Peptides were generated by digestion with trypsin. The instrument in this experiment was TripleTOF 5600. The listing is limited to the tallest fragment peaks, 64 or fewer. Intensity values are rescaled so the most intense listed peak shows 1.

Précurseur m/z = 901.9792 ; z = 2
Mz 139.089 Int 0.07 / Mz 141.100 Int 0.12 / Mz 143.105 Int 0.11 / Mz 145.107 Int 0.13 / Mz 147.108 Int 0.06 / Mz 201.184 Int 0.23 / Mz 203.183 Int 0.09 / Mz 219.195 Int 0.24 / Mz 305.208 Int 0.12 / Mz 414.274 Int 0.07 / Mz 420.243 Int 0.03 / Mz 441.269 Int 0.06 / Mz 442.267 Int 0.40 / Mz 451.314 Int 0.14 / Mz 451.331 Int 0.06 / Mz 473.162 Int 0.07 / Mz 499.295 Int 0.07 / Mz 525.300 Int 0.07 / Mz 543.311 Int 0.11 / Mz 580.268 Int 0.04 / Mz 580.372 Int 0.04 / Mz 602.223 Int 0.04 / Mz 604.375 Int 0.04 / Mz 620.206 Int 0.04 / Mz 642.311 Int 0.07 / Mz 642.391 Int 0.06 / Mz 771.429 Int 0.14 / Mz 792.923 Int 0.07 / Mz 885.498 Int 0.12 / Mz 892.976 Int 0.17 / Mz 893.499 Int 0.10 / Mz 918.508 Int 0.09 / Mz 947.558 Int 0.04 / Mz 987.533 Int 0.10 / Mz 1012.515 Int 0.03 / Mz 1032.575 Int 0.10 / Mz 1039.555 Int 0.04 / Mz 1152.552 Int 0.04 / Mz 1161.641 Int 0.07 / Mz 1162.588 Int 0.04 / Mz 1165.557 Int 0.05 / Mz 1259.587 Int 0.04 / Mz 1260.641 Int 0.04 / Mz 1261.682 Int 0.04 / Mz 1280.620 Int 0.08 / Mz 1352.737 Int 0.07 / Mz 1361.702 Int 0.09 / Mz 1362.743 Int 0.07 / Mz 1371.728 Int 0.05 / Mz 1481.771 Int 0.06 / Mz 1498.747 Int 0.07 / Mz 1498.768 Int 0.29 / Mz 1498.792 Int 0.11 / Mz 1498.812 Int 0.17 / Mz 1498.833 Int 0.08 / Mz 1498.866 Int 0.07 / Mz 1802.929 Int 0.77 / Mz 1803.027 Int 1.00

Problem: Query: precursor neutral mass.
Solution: 1801.944 Da = 2 × (m/z − 1.00728).

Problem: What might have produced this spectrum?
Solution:
- [+304.2054]-HTVEFSFAEK[+304.2054] | high

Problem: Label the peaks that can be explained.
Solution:
m/z 442.267: b1
m/z 892.976: parent-H2O 2+
m/z 451.314: y1
m/z 771.429: b4
m/z 305.208: tag ion
m/z 885.498: y5
m/z 543.311: b2
m/z 893.499: parent-NH3 2+
m/z 1032.575: y6
m/z 987.533: b6-H2O
m/z 1361.702: y9
m/z 918.508: b5
m/z 1161.641: y7
m/z 525.300: b2-H2O
m/z 414.274: a1
m/z 642.391: b3
m/z 1260.641: y8
m/z 580.372: y2

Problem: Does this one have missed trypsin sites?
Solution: No.